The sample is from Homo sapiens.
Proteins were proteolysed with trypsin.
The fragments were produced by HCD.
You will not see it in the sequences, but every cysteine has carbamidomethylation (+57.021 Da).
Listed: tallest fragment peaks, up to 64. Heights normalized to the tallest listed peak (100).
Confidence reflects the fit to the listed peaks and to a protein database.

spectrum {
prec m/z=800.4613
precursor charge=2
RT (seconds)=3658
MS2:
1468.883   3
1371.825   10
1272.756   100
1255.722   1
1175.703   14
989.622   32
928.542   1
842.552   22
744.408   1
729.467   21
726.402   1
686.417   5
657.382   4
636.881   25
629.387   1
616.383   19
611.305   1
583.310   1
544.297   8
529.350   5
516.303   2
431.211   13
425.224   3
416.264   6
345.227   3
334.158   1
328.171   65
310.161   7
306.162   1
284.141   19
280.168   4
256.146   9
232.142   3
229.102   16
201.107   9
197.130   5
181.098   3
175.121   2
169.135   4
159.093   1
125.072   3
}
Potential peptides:
1. MPVPWFLLSLALGR (confidence 99%)
Modified residues: none
Formula: C78H122N18O16S
Calculated mass: 1598.9007 Da
Intensity explained: 96%
Bond coverage: 13 of 13
Source protein: Interleukin-17 receptor C (IL17RC, Q8NAC3)
Protein positions: 1-14
Fragment assignments: 159.09 W immonium, 169.14 internal PV-CO, 175.12 y1+, 197.13 internal PV, 201.11 a2+, 229.10 b2+, 232.14 y2+, 256.15 internal PW-CO, 284.14 internal PW, 306.16 internal WF-CO, 310.16 b3-H2O+, 328.17 b3+, 334.16 internal WF, 345.23 y3+, 416.26 y4+, 425.22 b4+, 431.21 internal PWF, 529.35 y5+, 544.30 internal PWFL, 583.31 a5+, 611.31 b5+, 616.38 y6+, 636.88 y11++, 657.38 internal PWFLL, 686.42 y12++, 729.47 y7+, 744.41 internal PWFLLS, 842.55 y8+, 989.62 y9+, 1175.70 y10+, 1255.72 y11-NH3+, 1272.76 y11+, 1371.83 y12+, 1468.88 y13+